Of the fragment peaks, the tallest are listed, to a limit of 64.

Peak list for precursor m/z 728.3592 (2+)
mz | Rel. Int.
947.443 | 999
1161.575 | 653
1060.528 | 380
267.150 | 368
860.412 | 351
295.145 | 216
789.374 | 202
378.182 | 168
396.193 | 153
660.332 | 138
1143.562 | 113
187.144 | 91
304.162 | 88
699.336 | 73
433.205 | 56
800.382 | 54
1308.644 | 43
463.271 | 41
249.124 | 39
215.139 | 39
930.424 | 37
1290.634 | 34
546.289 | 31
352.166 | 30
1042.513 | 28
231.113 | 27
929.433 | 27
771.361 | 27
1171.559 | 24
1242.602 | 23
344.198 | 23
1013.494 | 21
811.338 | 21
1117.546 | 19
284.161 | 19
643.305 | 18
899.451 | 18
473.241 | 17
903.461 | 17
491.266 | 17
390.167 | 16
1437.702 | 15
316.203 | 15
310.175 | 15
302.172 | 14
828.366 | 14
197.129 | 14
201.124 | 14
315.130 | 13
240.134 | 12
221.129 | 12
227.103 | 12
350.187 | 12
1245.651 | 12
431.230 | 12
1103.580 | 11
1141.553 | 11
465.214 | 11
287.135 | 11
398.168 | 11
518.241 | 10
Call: FFTLSAENIEER
How sure: confident
Close rivals: n/a
PTMs: none
Formula: C65H98N16O22
Monoisotopic mass: 1454.7042 Da
Explained intensity: 89%
Bond coverage: 10 of 11
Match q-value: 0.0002
Protein: Proteasome subunit alpha type-1 (SCL1, P21243)
Order taken from the database: E11-R12
Annotated peaks: y2 (304.16), y3 (433.21), y4 (546.29), y5 (660.33), y6 (789.37), y7 (860.41), y8 (947.44), y9 (1060.53), y10 (1161.58), y11 (1308.64), b2 (295.15), b3 (396.19), y2-NH3 (287.14), y5-NH3 (643.31), y6-H2O (771.36), y8-H2O (929.43), y8-NH3 (930.42), y9-H2O (1042.51), y10-H2O (1143.56), y11-H2O (1290.63), b3-H2O (378.18), b4-H2O (491.27), a2 (267.15), int TL-CO (187.14), int TL-H2O (197.13), int LS (201.12), int TL (215.14), int FT-CO (221.13), int FT-H2O (231.11), int FT (249.12), int TLS-H2O (284.16), int TLS (302.17), int AEN (315.13)

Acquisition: The biological material was derived from Saccharomyces cerevisiae. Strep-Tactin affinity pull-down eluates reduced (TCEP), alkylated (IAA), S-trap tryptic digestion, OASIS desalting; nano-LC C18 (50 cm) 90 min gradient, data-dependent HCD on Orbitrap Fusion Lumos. Sample details: material: affinity pull-down eluate. Proteolytic enzyme: trypsin. Instrument | Orbitrap Fusion Lumos. Where isotope peaks gave a fragment's charge, it was converted to its singly charged m/z.